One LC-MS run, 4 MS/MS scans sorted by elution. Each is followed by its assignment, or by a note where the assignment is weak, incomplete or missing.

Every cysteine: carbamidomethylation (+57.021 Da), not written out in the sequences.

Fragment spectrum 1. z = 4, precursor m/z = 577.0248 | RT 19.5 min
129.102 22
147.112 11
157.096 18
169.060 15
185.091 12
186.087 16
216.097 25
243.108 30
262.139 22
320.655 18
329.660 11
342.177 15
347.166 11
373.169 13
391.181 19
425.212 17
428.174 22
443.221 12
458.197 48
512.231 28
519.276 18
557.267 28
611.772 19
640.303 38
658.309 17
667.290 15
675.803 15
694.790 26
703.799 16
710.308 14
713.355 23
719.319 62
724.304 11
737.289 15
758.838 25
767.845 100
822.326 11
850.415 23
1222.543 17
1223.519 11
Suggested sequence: SQNQVTIPSQDQEHGHKEN(+0.98)K 0.99
Annotated peaks: 129.102 y1-H2O, 147.112 y1, 157.096 internal PS-CO, 185.091 internal PS, 216.097 b2, 243.108 internal QN, 262.139 y2, 342.177 internal NQV, 373.169 y3-H2O, 391.181 y3, 428.174 internal PSQD, 443.221 internal NQVT, 458.197 b4, 512.231 y13^3+, 519.276 y4, 557.267 b5, 611.772 y10^2+, 640.303 b6-H2O, 658.309 b6, 667.290 y11-NH3^2+, 675.803 y11^2+, 710.308 y12-H2O^2+, 713.355 y6, 719.319 y12^2+, 758.838 y13-H2O^2+, 767.845 y13^2+, 850.415 y7, 1222.543 y10

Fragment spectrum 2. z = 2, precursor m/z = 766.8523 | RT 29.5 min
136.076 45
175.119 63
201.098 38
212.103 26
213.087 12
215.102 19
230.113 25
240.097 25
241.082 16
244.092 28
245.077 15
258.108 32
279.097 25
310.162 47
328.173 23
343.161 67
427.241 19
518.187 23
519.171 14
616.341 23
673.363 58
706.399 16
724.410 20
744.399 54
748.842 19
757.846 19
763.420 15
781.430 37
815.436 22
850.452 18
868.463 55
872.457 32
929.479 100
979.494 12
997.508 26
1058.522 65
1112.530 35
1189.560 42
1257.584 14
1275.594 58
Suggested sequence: VDQMEGGAAGPSASVR with an M+1 precursor 0.65; VDQ(+0.98)MEGGAAGPSASVR 0.25
Annotated peaks (best match): 175.119 y1, 215.102 b2, 244.092 internal DQ, 343.161 b3, 616.341 y6, 673.363 y7, 744.399 y8, 757.846 p-NH3^2+, 815.436 y9, 872.457 y10, 929.479 y11, 1058.522 y12, 1189.560 y13

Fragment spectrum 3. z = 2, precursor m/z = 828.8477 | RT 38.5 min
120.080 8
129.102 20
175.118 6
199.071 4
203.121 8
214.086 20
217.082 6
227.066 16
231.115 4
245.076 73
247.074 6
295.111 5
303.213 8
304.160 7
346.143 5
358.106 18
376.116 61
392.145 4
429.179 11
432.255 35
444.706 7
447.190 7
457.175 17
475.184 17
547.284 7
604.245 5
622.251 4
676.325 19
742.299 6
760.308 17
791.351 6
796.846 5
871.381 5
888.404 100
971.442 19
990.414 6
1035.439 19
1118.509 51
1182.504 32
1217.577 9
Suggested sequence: EDMVFM(+15.99)PDEDERK 0.99
Annotated peaks: 120.080 imm. F, 129.102 y1-H2O, 203.121 internal MV-CO, 217.082 a2, 227.066 b2-H2O, 231.115 internal MV, 245.076 b2, 247.074 internal DM, 295.111 internal FM(+15.99), 303.213 y2, 346.143 internal DMV, 358.106 b3-H2O, 376.116 b3, 432.255 y3, 444.706 y7^2+, 447.190 a4, 457.175 b4-H2O, 475.184 b4, 547.284 y4, 604.245 b5-H2O, 622.251 b5, 676.325 y5, 742.299 internal PDEDER, 791.351 y6, 796.846 p-CH4SO^2+, 871.381 y7-NH3, 888.404 y7, 971.442 y8-CH4SO, 1035.439 y8, 1118.509 y9-CH4SO, 1182.504 y9, 1217.577 y10-CH4SO

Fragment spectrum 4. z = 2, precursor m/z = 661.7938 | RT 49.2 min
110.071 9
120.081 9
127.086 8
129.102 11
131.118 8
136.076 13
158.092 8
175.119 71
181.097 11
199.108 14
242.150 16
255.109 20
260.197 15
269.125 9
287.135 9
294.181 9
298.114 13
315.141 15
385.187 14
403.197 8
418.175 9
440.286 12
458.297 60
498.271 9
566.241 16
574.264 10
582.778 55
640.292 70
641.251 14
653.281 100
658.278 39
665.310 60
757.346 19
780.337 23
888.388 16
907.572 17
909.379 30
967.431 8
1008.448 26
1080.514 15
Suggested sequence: (+43.01)-DRVEDVMMER 0.99
Annotated peaks: 158.092 y1-NH3, 175.119 y1, 287.135 y2-NH3, 298.114 b2-NH3, 315.141 b2, 418.175 y3-NH3, 566.241 y4, 574.264 y9-NH3^2+, 582.778 y9^2+, 641.251 b5-NH3, 653.281 p-NH3^2+, 658.278 b5, 665.310 y5, 757.346 b6, 780.337 y6, 888.388 b7, 909.379 y7, 1008.448 y8

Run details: Species: Homo sapiens. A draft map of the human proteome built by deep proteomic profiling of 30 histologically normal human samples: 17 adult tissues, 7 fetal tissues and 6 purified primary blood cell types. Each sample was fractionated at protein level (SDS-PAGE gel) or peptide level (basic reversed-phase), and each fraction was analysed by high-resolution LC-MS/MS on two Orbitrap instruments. Enzyme: trypsin. Dissociation method: HCD.